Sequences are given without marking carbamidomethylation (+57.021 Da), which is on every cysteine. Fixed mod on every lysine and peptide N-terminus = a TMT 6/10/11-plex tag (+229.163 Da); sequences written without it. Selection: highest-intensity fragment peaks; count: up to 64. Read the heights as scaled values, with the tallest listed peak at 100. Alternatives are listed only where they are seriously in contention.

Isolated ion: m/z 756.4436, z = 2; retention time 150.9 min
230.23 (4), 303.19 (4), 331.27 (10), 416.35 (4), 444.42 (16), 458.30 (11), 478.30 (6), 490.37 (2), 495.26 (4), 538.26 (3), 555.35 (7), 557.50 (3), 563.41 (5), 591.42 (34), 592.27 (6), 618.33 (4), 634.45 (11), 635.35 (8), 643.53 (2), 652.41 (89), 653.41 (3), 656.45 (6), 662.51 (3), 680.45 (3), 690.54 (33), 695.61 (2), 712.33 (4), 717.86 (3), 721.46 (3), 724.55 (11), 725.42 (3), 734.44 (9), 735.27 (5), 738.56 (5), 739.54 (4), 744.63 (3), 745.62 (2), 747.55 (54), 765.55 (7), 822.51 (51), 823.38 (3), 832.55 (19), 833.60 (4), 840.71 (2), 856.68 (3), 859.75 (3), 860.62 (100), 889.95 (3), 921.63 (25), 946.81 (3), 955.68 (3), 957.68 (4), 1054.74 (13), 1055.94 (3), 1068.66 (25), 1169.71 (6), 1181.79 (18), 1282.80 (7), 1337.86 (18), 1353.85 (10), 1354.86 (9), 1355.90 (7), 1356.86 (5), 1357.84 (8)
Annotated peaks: 458.30 (y4) | 555.35 (y5) | 652.41 (y6) | 765.55 (y7) | 822.51 (y8) | 921.63 (y9) | 1068.66 (y10) | 1181.79 (y11) | 331.27 (b1) | 444.42 (b2) | 591.42 (b3) | 690.54 (b4) | 860.62 (b6) | 957.68 (b7) | 1054.74 (b8) | 1337.86 (b11) | 538.26 (y5-NH3) | 634.45 (y6-H2O) | 416.35 (a2) | 563.41 (a3) | 662.51 (a4) | 832.55 (a6) | 592.27 (b3 13C) | 653.41 (y6 13C) | 823.38 (y8 13C)
Matches:
1. TLFVGLPPPADR (confidence 0.99)
Backbone bonds with an ion: 9 of 11
Protein: Nuclear valosin-containing protein-like (NVL, O15381)
Position in protein: 743-754
Precursor neutral mass: 1510.873 Da

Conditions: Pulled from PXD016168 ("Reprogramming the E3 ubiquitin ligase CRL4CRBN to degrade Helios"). Taxon: Homo sapiens. Experimental condition: run type: fraction series; strain: Jurkat; material: cells; health: T-cell acute lymphoblastic leukemia cell line; time: 4 hours; tmt channels: vehicle (DMSO) x3, ALV1 1 µM, ALV2 1 µM; fraction: 13. For digestion, trypsin was used. Instrument: Orbitrap Fusion Lumos, CID. Expect fragment mass errors of up to 0.5 m/z.